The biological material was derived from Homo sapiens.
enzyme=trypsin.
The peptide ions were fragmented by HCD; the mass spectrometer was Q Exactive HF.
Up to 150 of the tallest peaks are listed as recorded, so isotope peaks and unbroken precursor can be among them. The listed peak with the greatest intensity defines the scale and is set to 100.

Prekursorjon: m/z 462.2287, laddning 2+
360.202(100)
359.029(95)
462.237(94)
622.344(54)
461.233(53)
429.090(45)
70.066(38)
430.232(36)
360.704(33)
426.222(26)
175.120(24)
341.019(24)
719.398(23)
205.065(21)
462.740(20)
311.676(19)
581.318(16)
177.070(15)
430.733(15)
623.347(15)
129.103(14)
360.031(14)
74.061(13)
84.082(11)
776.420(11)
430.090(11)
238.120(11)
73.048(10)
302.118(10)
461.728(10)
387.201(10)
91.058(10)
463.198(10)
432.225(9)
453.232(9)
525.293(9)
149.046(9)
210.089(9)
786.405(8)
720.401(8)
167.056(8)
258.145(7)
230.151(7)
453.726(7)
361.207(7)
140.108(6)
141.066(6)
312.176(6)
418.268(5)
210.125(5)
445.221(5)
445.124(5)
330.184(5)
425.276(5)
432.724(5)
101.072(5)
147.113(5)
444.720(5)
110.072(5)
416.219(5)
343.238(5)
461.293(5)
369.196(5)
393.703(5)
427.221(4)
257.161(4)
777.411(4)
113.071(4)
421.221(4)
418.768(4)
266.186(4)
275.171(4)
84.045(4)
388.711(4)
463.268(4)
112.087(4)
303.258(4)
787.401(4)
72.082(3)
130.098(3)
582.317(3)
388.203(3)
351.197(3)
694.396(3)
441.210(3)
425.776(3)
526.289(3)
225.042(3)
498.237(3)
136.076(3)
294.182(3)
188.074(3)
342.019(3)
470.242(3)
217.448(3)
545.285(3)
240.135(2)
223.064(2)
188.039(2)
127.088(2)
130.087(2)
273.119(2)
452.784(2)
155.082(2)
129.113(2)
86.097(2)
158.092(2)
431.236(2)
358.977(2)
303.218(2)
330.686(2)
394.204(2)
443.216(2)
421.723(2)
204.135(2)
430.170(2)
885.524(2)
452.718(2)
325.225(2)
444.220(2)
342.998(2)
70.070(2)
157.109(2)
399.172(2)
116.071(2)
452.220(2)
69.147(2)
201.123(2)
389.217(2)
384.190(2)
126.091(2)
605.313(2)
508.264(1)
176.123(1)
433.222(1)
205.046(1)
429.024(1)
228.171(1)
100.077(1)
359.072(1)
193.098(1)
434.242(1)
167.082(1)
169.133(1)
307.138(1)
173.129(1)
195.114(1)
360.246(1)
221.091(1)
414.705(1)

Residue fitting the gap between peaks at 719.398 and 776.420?
Observed difference: 57.022. Matching residue: glycine (G). Residue mass: 57.021.

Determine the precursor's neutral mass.
922.443 Da = 2 × (m/z − 1.00728).

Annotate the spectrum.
[(70.066, "Imm-P"), (72.082, "Imm-V"), (110.072, "Imm-H"), (112.087, "Imm-R-NH3"), (127.088, "int GP-CO"), (129.113, "Imm-R"), (141.066, "b2-CH4SO"), (155.082, "int GP"), (157.109, "y1-H2O"), (158.092, "y1-NH3"), (175.120, "y1"), (176.123, "y1 M+1"), (177.070, "a2"), (195.114, "int PP"), (205.065, "b2"), (238.120, "b3-CH4SO"), (294.182, "int PPV"), (302.118, "b3"), (311.676, "y6++"), (312.176, "y6++ M+1"), (360.202, "y7++"), (360.704, "y7++ M+1"), (361.207, "y7++ M+2"), (388.711, "y8++"), (389.217, "y8++ M+1"), (399.172, "b4"), (426.222, "y4"), (427.221, "y4 M+1"), (430.232, "prec-CH4SO++"), (430.733, "prec-CH4SO++ M+1"), (431.236, "prec-CH4SO++ M+2"), (434.242, "b5-CH4SO"), (470.242, "a5"), (498.237, "b5"), (508.264, "y5-NH3"), (525.293, "y5"), (545.285, "int PPVGGH"), (605.313, "y6-NH3"), (622.344, "y6"), (623.347, "y6 M+1"), (719.398, "y7"), (720.401, "y7 M+1"), (776.420, "y8")]

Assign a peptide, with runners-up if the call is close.
M[+15.9949]GPPVGGHR, very high, 99%

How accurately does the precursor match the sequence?
Compared with the calculated m/z (462.2294), the error amounts to -1.6 ppm.